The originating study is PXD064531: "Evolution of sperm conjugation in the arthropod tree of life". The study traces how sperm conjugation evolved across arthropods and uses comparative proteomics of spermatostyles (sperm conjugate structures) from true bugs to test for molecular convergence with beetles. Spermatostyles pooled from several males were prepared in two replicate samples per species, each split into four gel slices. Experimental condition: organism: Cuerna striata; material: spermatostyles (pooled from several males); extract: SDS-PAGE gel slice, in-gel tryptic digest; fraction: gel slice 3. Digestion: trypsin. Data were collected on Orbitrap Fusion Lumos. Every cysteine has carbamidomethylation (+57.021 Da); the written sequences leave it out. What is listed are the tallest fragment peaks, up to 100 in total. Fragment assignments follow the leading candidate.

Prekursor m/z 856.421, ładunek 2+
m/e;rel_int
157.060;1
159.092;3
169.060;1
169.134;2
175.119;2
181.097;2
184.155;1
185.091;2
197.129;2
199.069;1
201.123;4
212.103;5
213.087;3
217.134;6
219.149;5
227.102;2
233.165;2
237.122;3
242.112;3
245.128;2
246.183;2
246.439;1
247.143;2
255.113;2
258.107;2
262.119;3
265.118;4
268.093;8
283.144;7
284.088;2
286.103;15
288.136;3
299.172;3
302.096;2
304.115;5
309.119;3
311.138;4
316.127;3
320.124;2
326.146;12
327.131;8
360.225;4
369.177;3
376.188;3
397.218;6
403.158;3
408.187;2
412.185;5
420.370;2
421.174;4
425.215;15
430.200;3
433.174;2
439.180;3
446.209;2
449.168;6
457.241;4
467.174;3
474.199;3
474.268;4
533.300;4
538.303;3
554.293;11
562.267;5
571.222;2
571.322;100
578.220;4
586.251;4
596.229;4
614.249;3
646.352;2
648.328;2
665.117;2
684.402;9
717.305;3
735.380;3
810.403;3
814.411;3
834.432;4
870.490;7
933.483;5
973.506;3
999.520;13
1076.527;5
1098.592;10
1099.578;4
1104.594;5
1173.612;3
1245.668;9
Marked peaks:
246.183,y2
360.225,y3
474.268,y4
571.322,y5
684.402,y6
870.490,y7
999.520,y8
1098.592,y9
1245.668,y10
304.115,b3
467.174,b4
614.249,b5
457.241,y4-17
554.293,y5-17
286.103,b3-18
449.168,b4-18
596.229,b5-18
439.180,a4
586.251,a5
212.103,int(PN)
219.149,int(FV-28)
237.122,int(TY-28)
247.143,int(FV)
265.118,int(TY)
283.144,int(YF-28)
311.138,int(YF)
326.146,int(PNN)
376.188,int(FVE)
412.185,int(TYF)
425.215,int(PNNV)
562.267,int(FVEW)
159.092,imm. W
Putative IDs: {"N[Deamidated]STYFVEWIPNNVK": 0.98}
Molecular formula: C80H114N18O24
Share of listed intensity explained: 63%
Bonds covered: 10 of 13
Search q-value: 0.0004
Neutral mass: 1710.827 Da